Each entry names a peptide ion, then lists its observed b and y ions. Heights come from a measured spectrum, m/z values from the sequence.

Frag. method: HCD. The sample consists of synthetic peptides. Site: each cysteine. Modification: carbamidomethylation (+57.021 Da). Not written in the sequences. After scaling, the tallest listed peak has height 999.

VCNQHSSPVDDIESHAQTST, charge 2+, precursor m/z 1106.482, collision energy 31
260.106 [699] b2
374.149 [256] b3
639.267 [881] b5
644.300 [702] y6
726.299 [949] b6
731.332 [681] y7
813.331 [999] b7
853.365 [568] b15 2+
860.374 [278] y8
888.884 [842] b16 2+
952.913 [887] b17 2+
973.458 [480] y9
976.933 [564] y18 2+
1009.452 [363] b9
1088.485 [758] y10
1124.479 [436] b10
1352.590 [317] b12
1399.634 [399] y13
1481.633 [681] b13
1568.665 [315] b14
1573.698 [264] y15

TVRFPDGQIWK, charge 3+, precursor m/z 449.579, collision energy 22
147.113 [60] y1
179.116 [6] b3 2+
201.123 [124] b2
223.642 [10] y3 2+
252.650 [32] b4 2+
287.671 [17] y4 2+
301.176 [32] b5 2+
316.182 [24] y5 2+
333.192 [115] y2
357.224 [36] b3
358.690 [109] b6 2+
387.201 [36] b7 2+
422.222 [69] y7 2+
446.276 [152] y3
451.230 [52] b8 2+
495.756 [14] y8 2+
504.293 [155] b4
507.772 [22] b9 2+
573.806 [999] y9 2+
600.812 [10] b10 2+
623.341 [303] y10 2+
631.356 [195] y5
716.373 [59] b6
746.383 [105] y6
773.394 [32] b7
843.436 [26] y7
901.453 [45] b8
990.504 [6] y8
1014.537 [24] b9

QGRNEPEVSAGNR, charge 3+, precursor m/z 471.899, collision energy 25
175.119 [10] y1
252.630 [83] y5 2+
293.141 [31] b5 2+
302.164 [75] y6 2+
341.667 [53] b6 2+
346.183 [233] y3
406.188 [399] b7 2+
415.212 [126] y8 2+
417.220 [288] y4
455.723 [182] b8 2+
456.231 [102] b4
499.239 [80] b9 2+
504.252 [999] y5
585.274 [157] b5
603.321 [343] y6
614.805 [8] y11 2+
643.316 [60] y12 2+
732.363 [66] y7
811.369 [285] b7
829.416 [47] y8
910.438 [52] b8

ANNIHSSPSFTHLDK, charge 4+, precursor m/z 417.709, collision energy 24
147.113 [216] y1
186.087 [355] b2
262.140 [186] y2
315.499 [282] y8 3+
375.224 [169] y3
380.703 [139] y6 2+
413.214 [114] b4
419.207 [295] y11 3+
456.902 [154] y12 3+
472.745 [999] y8 2+
494.916 [293] y13 3+
512.283 [412] y4
532.930 [682] y14 3+
559.777 [125] y10 2+
613.330 [480] y5
628.307 [322] y11 2+
684.849 [87] y12 2+
760.399 [355] y6
847.431 [169] y7
944.484 [147] y8